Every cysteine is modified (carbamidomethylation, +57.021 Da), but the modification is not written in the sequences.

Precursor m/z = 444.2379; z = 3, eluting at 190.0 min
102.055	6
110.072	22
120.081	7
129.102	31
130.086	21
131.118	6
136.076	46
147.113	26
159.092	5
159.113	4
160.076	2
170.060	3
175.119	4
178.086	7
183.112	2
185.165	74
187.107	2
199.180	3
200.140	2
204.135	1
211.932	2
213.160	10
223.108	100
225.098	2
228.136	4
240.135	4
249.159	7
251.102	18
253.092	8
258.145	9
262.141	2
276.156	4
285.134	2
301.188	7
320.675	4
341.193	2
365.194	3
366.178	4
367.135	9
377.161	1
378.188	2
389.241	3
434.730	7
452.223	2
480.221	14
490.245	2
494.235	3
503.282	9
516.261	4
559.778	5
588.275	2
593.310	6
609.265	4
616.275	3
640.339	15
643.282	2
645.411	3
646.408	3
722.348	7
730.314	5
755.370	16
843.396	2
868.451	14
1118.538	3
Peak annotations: 147.113: y1 +K, 276.156: y2 +E, 389.241: y3 +L, 503.282: y4 +N, 640.339: y5 +H, 320.675: y5++, 755.370: y6 +D, 378.188: y6++, 868.451: y7 +L, 434.730: y7++, 516.261: y8++ +Y, 559.778: y9++ +S, 213.160: b2 +LV, 129.102: y1-H2O, 130.086: y1-NH3, 258.145: y2-H2O, 185.165: a2, 159.113: int(VS-CO), 187.107: int(VS), 200.140: int(NL-CO), 223.108: int(SY-CO), 225.098: int(DH-CO), 228.136: int(NL), 251.102: int(SY), 253.092: int(DH), 365.194: int(HNL), 366.178: int(LDH), 367.135: int(DHN), 480.221: int(LDHN), 494.235: int(HNLE), 102.055: Imm-E, 110.072: Imm-H, 136.076: Imm-Y
Possible identities:
- LVSYLDHNLEK 99%
Formula: C60H95N15O19
Mass error: -0.7 ppm
Intensity explained: 82%
Bonds covered: 9 of 10
From protein: Prosaposin (PSAP, A0ABI7YHN0)
Position in protein: 462-472
Neutral mass: 1329.692 Da
Residues the ladder does not order: L1-V2

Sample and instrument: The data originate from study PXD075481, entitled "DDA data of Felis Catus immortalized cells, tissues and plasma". The sample derives from Felis catus. The sample: material: brain tissue; health: healthy. enzyme=trypsin. Tandem mass spectra were obtained on Q Exactive HF by means of HCD fragmentation.